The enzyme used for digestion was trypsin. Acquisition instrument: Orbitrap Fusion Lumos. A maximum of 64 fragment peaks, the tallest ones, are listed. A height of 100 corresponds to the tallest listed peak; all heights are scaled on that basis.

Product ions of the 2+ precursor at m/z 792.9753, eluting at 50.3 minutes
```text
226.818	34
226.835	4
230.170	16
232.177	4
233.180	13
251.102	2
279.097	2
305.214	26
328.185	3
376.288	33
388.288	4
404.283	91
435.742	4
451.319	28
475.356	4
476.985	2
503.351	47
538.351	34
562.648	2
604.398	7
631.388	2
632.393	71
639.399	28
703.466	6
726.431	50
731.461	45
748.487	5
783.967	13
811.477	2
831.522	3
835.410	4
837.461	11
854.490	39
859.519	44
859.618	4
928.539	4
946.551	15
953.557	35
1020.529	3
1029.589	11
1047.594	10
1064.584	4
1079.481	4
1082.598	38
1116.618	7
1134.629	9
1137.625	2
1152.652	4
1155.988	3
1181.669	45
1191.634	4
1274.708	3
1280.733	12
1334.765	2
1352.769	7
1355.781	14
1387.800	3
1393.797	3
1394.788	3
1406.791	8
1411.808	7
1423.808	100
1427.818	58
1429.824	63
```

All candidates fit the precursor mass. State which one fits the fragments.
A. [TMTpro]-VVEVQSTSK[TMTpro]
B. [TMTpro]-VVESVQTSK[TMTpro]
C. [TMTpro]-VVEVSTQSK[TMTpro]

A.

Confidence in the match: 99%
Assignments: 305.214 -> cleaved tag; 328.185 -> VEV internal; 376.288 -> a1; 404.283 -> b1; 451.319 -> y1; 475.356 -> a2; 503.351 -> b2; 538.351 -> y2; 604.398 -> a3; 632.393 -> b3; 639.399 -> y3; 703.466 -> a4; 726.431 -> y4; 731.461 -> b4; 783.967 -> precursor-18(2+); 831.522 -> a5; 837.461 -> y5-17; 854.490 -> y5; 859.519 -> b5; 928.539 -> b6-18; 946.551 -> b6; 953.557 -> y6; 1029.589 -> b7-18; 1047.594 -> b7; 1064.584 -> y7-18; 1082.598 -> y7; 1116.618 -> b8-18; 1134.629 -> b8; 1181.669 -> y8